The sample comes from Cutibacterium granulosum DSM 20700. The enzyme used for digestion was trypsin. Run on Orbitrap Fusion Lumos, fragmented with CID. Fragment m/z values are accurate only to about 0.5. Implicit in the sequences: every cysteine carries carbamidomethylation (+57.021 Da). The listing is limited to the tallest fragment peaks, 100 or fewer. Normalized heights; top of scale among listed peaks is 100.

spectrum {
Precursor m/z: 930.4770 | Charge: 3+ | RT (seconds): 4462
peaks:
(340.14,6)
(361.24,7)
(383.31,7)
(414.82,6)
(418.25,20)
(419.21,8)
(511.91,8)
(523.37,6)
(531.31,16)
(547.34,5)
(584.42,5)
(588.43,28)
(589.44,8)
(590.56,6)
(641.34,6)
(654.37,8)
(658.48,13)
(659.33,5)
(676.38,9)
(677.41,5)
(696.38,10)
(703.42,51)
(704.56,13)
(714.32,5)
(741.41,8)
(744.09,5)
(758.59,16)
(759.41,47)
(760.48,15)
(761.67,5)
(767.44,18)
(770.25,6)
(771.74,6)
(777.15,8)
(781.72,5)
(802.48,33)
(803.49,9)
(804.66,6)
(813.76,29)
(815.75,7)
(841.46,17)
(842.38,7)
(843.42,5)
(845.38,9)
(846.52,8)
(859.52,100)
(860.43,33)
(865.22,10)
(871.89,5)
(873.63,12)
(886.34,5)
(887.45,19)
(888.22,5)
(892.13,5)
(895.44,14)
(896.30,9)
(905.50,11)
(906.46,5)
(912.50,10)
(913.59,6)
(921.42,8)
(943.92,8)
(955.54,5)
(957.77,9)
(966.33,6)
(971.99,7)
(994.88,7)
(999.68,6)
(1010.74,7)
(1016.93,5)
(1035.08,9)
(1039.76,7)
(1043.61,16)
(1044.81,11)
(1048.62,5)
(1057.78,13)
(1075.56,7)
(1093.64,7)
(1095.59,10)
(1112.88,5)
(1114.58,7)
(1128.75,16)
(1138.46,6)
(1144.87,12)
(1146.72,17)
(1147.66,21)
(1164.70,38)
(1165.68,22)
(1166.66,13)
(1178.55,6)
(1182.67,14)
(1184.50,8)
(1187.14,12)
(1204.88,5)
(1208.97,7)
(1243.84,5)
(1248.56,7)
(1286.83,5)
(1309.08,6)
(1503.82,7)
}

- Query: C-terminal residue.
  R (arginine).

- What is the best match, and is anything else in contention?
  FTVNTLTGASTAPELDGALAGVDGIGWR
How sure: high

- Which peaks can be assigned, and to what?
  361.24 -> y2+ +WR; 418.25 -> y3+ +G; 531.31 -> y4+ +I; 588.43 -> y5+ +G; 703.42 -> y6+ +D; 802.48 -> y7+ +V; 859.52 -> y8+ +G; 1043.61 -> y10+ +LA; 1286.83 -> y13+ +DGA; 813.76 -> y16++ +PEL; 1057.78 -> y22++; 676.38 -> b6+; 905.50 -> b9+ +TGA; 1093.64 -> b11+ +ST; 1503.82 -> b15+; 841.46 -> y8-H2O+; 912.50 -> y9-H2O+; 658.48 -> b6-H2O+; 759.41 -> b7-H2O+; 887.45 -> b9-H2O+; 1075.56 -> b11-H2O+; 1146.72 -> b12-H2O+; 1147.66 -> b12-NH3+; 865.22 -> b18-H2O++; 1035.08 -> b22-H2O++; 1164.70 -> y24++ or b12+; 419.21 -> y3+ isotope; 589.44 -> y5+ isotope; 704.56 -> y6+ isotope; 803.49 -> y7+ isotope; 842.38 -> y8-H2O+ isotope; 860.43 -> y8+ isotope; 906.46 -> b9+ isotope; 1044.81 -> y10+ isotope

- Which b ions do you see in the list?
  b6, b9, b11 and b15.